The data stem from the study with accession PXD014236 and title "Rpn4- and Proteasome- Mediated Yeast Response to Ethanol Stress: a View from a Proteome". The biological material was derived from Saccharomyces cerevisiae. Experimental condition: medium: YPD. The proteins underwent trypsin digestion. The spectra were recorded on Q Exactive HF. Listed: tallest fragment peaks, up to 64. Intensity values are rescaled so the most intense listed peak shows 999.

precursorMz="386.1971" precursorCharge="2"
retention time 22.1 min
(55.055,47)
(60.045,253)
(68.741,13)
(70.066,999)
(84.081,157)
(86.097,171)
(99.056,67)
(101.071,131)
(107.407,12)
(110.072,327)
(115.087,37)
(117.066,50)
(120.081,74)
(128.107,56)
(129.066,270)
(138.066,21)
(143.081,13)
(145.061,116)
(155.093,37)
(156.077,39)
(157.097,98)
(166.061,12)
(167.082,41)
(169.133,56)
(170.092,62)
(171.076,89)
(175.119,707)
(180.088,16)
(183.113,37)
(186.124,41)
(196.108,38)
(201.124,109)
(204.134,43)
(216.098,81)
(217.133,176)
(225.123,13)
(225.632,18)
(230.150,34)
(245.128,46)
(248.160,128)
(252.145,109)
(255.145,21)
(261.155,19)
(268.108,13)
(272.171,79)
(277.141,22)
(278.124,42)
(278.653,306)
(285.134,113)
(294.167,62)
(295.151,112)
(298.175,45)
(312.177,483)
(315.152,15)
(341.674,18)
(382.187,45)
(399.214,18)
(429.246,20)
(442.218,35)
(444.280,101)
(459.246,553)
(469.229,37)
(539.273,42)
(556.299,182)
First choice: AGSPFHR, 95%
Formula: C34H50N12O9
Theoretical neutral mass: 770.3824 Da
Precursor error: -3.5 ppm
Intensity explained: 72%
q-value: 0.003
Protein: Peptidyl-prolyl cis-trans isomerase (CPR1, P14832)
Taxon: Saccharomyces cerevisiae
Cleavage: one end was not made by the enzyme
Order taken from the database: A1-G2
Interpreted peaks: 60.045: S immonium | 70.066: P immonium | 101.071: a2 | 110.072: H immonium | 117.066: internal-GS-CO | 120.081: F immonium | 129.066: b2 | 145.061: internal-GS | 175.119: y1 | 216.098: b3 | 217.133: internal-PF-CO | 245.128: internal-PF | 278.653: y4²⁺ | 285.134: internal-FH | 294.167: y2-H2O | 295.151: y2-NH3 | 312.177: y2 | 341.674: y6-H2O²⁺ | 382.187: internal-PFH | 442.218: y3-NH3 | 459.246: y3 | 539.273: y4-NH3 | 556.299: y4